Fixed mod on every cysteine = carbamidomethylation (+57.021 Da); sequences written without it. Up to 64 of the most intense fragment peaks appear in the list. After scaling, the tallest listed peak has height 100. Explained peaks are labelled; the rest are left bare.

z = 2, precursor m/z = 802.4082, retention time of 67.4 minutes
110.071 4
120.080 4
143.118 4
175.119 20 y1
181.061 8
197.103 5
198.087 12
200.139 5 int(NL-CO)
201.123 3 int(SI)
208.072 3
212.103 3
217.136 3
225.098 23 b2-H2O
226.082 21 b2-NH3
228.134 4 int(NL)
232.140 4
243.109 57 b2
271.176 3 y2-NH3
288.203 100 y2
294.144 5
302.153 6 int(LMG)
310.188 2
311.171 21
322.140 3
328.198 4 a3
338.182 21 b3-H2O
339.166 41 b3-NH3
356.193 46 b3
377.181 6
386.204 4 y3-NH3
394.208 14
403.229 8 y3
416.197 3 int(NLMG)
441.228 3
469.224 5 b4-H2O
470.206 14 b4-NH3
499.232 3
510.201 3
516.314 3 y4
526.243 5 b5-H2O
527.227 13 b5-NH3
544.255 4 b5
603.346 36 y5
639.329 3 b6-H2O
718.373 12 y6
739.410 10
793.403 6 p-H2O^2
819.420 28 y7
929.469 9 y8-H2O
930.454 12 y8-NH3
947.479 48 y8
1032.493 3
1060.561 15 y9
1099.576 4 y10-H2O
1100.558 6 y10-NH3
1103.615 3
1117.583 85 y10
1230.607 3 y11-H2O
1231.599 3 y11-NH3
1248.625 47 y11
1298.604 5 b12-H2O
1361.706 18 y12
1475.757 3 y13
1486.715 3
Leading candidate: QNLMGIQTDSIDLR
P(correct): 99%
Formula: C66H114N20O24S
Cleavages seen: 13 of 13
Protein: PIH1 domain-containing protein 2 (PIH1D2, Q8WWB5)
Protein positions: 164-177
Taxon: Homo sapiens
Observed mass: 1602.802 Da

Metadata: Taxonomy: Homo sapiens. Recorded for this sample: clinical group: histologically normal; time: adult; material: testis; extract: basic reversed-phase peptide fractionation; method: basic reversed-phase fractionation, LTQ Orbitrap Elite; fraction: 13. Protease: trypsin. Ion dissociation was performed by HCD.